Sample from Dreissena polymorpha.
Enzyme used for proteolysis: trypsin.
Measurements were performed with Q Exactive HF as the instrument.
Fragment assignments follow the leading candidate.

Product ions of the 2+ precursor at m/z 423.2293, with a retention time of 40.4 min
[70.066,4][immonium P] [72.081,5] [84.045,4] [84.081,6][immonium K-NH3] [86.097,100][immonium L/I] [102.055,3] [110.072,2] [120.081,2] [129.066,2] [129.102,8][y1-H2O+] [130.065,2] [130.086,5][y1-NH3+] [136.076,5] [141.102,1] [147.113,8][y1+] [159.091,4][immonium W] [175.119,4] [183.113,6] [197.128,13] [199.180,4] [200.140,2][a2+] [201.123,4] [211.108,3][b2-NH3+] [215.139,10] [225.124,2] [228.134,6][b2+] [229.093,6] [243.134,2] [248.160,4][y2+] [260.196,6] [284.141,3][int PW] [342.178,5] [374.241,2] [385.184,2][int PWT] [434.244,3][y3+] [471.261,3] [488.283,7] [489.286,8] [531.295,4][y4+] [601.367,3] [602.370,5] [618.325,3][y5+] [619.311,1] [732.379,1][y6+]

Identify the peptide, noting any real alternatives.
LNSPWTK
Match confidence: near certain, 99%
Also possible: none close

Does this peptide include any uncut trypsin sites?
It has none.

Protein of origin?
VWFD domain-containing protein (DPMN_085264, A0A9D3YFR2), residues 1077 to 1083.

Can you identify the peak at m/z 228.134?
m/z 228.134 is labelled b2+, which refers to the first 2 residues (LN), charge 1+.